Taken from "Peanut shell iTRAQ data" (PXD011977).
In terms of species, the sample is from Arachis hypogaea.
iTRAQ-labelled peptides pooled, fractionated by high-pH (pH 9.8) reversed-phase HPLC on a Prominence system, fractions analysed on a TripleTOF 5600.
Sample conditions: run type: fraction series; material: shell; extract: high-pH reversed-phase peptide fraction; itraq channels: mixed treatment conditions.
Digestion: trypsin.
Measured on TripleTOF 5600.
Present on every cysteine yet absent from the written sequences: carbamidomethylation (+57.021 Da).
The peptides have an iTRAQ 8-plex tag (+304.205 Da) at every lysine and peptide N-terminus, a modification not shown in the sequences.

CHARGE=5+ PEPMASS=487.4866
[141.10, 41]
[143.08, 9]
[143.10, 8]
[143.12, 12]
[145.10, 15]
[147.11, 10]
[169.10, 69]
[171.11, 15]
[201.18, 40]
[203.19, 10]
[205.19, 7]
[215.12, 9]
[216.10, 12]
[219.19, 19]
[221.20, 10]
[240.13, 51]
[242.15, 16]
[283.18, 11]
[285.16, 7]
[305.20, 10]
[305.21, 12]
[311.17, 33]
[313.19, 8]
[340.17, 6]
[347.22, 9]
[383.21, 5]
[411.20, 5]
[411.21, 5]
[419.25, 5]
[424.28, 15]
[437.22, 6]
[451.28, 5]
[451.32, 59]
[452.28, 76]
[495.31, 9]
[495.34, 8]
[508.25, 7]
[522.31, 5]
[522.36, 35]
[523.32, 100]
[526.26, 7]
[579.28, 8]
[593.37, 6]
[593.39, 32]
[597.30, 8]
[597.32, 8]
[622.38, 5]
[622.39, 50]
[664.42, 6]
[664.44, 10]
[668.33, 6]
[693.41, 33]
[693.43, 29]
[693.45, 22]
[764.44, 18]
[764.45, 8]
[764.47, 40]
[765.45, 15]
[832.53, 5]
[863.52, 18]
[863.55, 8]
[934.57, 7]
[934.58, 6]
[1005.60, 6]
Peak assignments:
y1+ +K	451.32
y2+ +A	522.36
y3+ +A	593.39
y4+ +A	664.42
y6+ +PA	832.53
b1+ +F	452.28
b2+ +A	523.32
b3+ +V	622.39
b4+ +A	693.43
b5+ +A	764.47
b6+ +V	863.52
b7+ +A	934.57
b8+ +A	1005.60
a1+	424.28
a2+	495.31
internal AP-CO	141.10
internal AA	143.08
internal AV-CO	143.12
internal AP	169.10
internal AV	171.11
internal TGG	216.10
internal AAP	240.13
internal AAPA	311.17
tag ion	305.21
Peptide call: FAVAAVAAPAAATGGAPAAAAK, probability 99%
Molecular formula: C96[13C]14H181N29[15N]2O30 | Precursor error: -1.4 ppm | Bonds covered: 13 of 21 | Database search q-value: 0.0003 | Protein's organism: Arachis hypogaea | Observed mass: 2432.397 Da | Residues whose order the peaks leave open: P9-A16, P17-A18